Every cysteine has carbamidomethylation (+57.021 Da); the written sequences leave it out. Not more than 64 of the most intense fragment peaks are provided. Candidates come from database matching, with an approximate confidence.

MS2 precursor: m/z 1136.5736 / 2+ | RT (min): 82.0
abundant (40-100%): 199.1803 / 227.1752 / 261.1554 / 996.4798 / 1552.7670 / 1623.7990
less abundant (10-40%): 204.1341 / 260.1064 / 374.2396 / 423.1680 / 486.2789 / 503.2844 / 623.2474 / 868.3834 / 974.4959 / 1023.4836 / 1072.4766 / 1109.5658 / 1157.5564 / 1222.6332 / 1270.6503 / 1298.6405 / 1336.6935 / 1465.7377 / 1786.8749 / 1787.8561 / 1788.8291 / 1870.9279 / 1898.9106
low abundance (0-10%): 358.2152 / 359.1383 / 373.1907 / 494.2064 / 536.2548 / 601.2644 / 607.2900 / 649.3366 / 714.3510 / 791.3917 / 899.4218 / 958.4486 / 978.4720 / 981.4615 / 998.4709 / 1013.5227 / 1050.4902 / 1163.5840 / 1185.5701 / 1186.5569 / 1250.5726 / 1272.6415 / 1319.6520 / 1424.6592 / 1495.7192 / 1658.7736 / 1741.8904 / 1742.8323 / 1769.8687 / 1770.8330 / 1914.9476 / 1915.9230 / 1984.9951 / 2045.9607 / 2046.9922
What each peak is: no assignments
Proposed sequence: not identified

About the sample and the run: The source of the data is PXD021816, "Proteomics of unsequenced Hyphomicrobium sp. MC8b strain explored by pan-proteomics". The sample was obtained from Hyphomicrobium sp. MC8b. The sample: strain: MC8b; material: cells; medium: mineral minimal medium; time: exponential phase; genome: PRJEB40967. Digestion of the proteins employed trypsin. Which instrument? Q Exactive HF.